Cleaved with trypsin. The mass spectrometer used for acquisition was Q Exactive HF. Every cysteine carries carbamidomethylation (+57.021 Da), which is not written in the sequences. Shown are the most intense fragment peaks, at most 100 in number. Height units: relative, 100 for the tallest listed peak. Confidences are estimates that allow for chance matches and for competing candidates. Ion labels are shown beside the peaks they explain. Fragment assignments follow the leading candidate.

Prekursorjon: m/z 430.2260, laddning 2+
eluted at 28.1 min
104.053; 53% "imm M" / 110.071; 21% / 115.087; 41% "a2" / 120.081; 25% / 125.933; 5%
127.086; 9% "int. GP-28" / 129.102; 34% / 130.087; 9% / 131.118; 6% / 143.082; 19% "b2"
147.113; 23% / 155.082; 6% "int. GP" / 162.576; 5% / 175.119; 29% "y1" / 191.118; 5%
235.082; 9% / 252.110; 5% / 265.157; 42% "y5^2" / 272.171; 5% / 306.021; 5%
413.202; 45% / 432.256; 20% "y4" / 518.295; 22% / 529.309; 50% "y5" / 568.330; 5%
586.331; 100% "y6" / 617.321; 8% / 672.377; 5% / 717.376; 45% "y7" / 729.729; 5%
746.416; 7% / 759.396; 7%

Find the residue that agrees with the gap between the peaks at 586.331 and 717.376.
It works out to 131.045, which fits methionine (M) (residue mass 131.040).

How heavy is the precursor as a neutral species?
The expression (m/z − 1.00728) × 2 evaluates to 858.437 Da.

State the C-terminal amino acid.
It is arginine (R).

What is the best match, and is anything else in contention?
AAMGPGISR, 0.99

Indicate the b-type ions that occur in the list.
b2.